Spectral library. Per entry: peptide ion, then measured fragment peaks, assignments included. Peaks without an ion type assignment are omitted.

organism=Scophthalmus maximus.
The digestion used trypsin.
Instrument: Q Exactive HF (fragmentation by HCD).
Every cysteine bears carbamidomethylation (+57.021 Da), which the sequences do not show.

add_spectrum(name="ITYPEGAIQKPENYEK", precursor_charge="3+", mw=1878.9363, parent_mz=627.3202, mz_array=[129.102,130.086,136.076,147.113,187.144,197.129,199.107,215.139,227.102,258.145,261.122,284.123,355.160,360.194,468.244,501.589,553.260,555.941,556.277,596.305,610.321,638.832,703.349,742.867,743.367,751.878,779.357,833.410,883.934,884.434,907.450,1017.499,1018.493,1035.509,1148.578,1276.648,1405.700], intensity_array=[20,5,69,12,26,16,4,23,9,3,4,5,8,9,6,19,4,5,10,4,7,14,11,5,7,100,27,37,10,12,12,3,4,10,8,7,3], ann=["y1-18","y1-17","imm. Y","y1","a2","b2-18","int. PE-28","b2","int. PE","y2-18","int. YP","int. PEG","int. PEGA","b3-18","int. PEGAI","y13^3+","y4","y14^3+","y14^3+ 13C","int. PEGAIQ","y10^2+","y11^2+","y12^2+","y13-18^2+","y13-17^2+","y13^2+","y6","y14^2+","y15^2+","y15^2+ 13C","y7","y8-18","y8-17","y8","y9","y11","y12"])
Est. probability: 0.99

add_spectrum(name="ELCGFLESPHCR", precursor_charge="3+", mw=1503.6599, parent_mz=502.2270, mz_array=[110.071,120.081,133.043,175.122,177.102,205.097,215.139,218.059,225.123,233.165,236.607,243.134,261.159,285.134,318.181,328.650,335.150,365.128,384.166,385.155,393.173,421.519,442.177,449.714,472.211,523.246,551.760,569.261,623.267,631.776,656.292,767.326,785.335,898.419], intensity_array=[20,47,100,19,22,16,98,24,19,15,13,26,10,23,12,24,14,44,19,23,11,16,9,35,11,14,27,66,9,15,93,9,85,41], ann=["imm. H","imm. F","imm. C(cam)","y1","int. GF-28","int. GF","a2","int. CG","b2-18","int. FL-28","y3^2+","b2","int. FL","y4^2+","int. GFL","y5^2+","y2","int. CGF","y6-18^2+","b3-18","y6^2+","y10^3+","b4-18","y7^2+","y3","y8^2+","y9^2+","y4","y10-17^2+","y10^2+","y5","y6-18","y6","y7"])
Est. probability: 0.99

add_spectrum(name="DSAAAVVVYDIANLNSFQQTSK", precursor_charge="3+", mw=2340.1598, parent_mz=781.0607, mz_array=[120.081,129.102,136.076,147.113,159.092,171.149,175.071,185.055,199.145,203.066,242.150,256.093,257.125,270.182,274.103,335.193,345.141,378.166,398.169,416.177,463.249,477.236,515.247,591.310,614.314,713.383,738.376,825.408,922.430,939.453,1157.590,1166.572,1220.600,1237.621,1628.803], intensity_array=[86,27,100,23,17,11,11,24,21,15,21,48,14,12,26,13,29,18,11,43,18,17,42,19,22,21,20,29,16,66,11,44,17,46,13], ann=["imm. F","y1-18","imm. Y","y1","y3-18^2+","int. VV-28","a2","b2-18","int. VV","b2","int. AAV","b3-18","int. QQ","int. AVV","b3","y3","b4","int. VYD","b5-18","b5","y4","int. VVYD","b6","y5","b7","b8","y6","y7","y8-17","y8","b12-18","y10","y11-17","y11","y14"])
Est. probability: 0.99

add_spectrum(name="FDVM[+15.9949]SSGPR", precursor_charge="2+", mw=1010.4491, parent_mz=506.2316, mz_array=[120.081,175.119,235.108,247.112,263.103,312.163,325.653,329.195,334.180,343.186,375.185,399.201,416.227,474.235,485.249,503.257,586.294,650.292,685.362,749.361,800.388,864.389], intensity_array=[100,10,23,7,41,4,3,11,4,5,21,3,10,5,8,55,30,49,27,30,20,32], ann=["imm. F","y1","a2","int. VM[+15.9949]","b2","y3-17","y6^2+","y3","a3","y7-64^2+","y7^2+","y4-17","y4","precursor-64^2+","y5-18","y5","y6-64","y6","y7-64","y7","y8-64","y8"])
Est. probability: 0.99